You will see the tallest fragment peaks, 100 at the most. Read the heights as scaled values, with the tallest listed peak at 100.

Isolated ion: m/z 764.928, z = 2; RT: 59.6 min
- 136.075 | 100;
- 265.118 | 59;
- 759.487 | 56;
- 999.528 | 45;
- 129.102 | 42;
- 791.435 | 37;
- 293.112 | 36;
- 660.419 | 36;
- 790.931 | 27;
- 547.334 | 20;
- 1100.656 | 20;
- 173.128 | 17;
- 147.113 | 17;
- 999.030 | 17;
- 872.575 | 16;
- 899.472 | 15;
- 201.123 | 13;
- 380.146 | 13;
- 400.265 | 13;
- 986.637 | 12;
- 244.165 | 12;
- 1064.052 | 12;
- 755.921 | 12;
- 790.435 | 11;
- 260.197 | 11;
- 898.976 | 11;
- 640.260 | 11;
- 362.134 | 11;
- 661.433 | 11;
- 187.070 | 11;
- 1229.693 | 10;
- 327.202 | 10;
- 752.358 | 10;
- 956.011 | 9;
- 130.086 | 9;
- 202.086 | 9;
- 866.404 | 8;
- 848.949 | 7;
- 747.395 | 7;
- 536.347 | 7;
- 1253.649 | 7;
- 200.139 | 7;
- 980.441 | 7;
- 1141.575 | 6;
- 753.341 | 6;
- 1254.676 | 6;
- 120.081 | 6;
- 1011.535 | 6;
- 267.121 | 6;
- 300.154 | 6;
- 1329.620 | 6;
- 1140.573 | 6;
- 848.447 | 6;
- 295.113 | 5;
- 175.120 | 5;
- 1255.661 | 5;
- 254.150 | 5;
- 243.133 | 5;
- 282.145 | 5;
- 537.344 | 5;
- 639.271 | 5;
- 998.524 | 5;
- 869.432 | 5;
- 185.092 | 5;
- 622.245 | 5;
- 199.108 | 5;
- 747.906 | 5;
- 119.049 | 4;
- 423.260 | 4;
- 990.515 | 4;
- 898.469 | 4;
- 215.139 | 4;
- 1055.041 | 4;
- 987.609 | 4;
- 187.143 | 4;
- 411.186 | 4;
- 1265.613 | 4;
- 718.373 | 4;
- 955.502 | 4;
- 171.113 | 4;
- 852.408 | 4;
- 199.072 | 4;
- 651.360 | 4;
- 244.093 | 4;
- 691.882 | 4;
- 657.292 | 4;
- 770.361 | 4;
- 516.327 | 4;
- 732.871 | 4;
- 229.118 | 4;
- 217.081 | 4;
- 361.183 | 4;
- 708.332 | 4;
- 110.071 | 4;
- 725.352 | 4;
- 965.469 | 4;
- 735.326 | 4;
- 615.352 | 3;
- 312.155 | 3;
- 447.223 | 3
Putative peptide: EGLENNIVIFRPK
Match confidence: 99%
Monoisotopic mass: 1527.8409 Da
Backbone bonds with an ion: 10 of 12
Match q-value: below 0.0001
Protein match: Protein disulfide-isomerase (A0A7M7G183)
Protein positions: 196-208
Species: Nasonia vitripennis
Residues the ladder does not order: E1-G2
Assigned peaks:
147.113  y1
244.165  y2
400.265  y3
547.334  y4
660.419  y5
759.487  y6
872.575  y7
1100.656  y9
1229.693  y10
615.352  y10^2
187.070  b2
300.154  b3
657.292  b6
770.361  b7
869.432  b8
691.882  b12^2
129.102  y1-H2O
130.086  y1-NH3
282.145  b3-H2O
411.186  b4-H2O
639.271  b6-H2O
640.260  b6-NH3
752.358  b7-H2O
753.341  b7-NH3
852.408  b8-NH3
755.921  parent-H2O^2
327.202  internal NIV
516.327  internal VIFR
120.081  imm(F)

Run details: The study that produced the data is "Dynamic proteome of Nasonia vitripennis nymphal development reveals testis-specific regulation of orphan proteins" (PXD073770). Sampled organism(s): Nasonia vitripennis. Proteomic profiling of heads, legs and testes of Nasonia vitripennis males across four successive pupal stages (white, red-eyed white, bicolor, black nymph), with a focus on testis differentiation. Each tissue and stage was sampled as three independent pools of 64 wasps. The proteins were cleaved with trypsin. Instrument used: Q Exactive HF.